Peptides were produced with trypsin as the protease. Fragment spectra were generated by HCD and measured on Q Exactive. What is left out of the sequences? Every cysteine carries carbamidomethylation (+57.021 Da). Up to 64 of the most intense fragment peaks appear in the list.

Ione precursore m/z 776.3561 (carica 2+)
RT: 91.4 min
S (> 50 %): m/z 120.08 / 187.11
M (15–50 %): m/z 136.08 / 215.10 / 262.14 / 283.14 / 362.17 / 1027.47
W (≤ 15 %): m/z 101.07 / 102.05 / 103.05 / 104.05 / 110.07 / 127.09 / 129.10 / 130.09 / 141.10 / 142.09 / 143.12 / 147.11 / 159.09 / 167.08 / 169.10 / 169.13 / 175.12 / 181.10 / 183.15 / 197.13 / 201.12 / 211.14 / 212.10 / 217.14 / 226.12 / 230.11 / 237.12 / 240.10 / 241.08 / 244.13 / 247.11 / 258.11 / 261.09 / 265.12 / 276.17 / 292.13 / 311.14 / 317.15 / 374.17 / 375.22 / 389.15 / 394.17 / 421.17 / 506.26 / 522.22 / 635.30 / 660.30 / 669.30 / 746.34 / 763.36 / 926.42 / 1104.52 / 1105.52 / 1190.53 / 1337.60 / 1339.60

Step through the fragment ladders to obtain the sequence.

The precursor m/z of 776.3561 at charge 2+ translates to a neutral mass of 1550.698 Da.

From a start of water plus a proton (19.018), the y ions read from the C-terminal end:
y1 147.11: +128.09 = K
y2 262.14: +115.03 = D
y3 375.22: +113.08 = L/I
y4 506.26: +131.04 = M
y5 635.30: +129.04 = E
y6 763.36: +128.06 = Q
y7 926.42: +163.06 = Y
y8 1027.47: +101.05 = T
y9 1190.53: +163.06 = Y
y10 1337.60: +147.07 = F
Beyond the last y ion, up to the whole peptide (MH+): 214.10 = perhaps D + V (order unknown)

b ladder (N-terminus first), start = proton (1.007):
b2 215.10: +214.09 = perhaps D + V (order unknown)
b3 362.17: +147.07 = F

So far the sequence reads <gap 214.09>FYTYQEMLDK, with masses in place of the unread parts. Read L as L or I.

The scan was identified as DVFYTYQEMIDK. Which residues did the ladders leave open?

214.09 = DV (calculated 214.095)
Whole peptide: calculated 1550.696 Da, measured 1550.698.

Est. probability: 99%
Peak assignments:
101.07 imm. Q
102.05 imm. E
104.05 imm. M
120.08 imm. F
129.10 y_1-H2O
130.09 y_1-NH3
136.08 imm. Y
147.11 y_1
187.11 a_2
215.10 b_2
230.11 internal-QE-CO
237.12 internal-YT-CO
240.10 internal-QE-H2O
244.13 y_2-H2O
247.11 internal-YT-H2O
258.11 internal-QE
261.09 internal-EM
262.14 y_2
265.12 internal-YT
283.14 internal-FY-CO
292.13 internal-YQ
311.14 internal-FY
362.17 b_3
374.17 internal-EMI
375.22 y_3
389.15 internal-QEM
421.17 internal-YQE
506.26 y_4
522.22 internal-TYQE
635.30 y_5
660.30 y_10-H2O²⁺
669.30 y_10²⁺
746.34 y_6-NH3
763.36 y_6
926.42 y_7
1027.47 y_8
1190.53 y_9
1337.60 y_10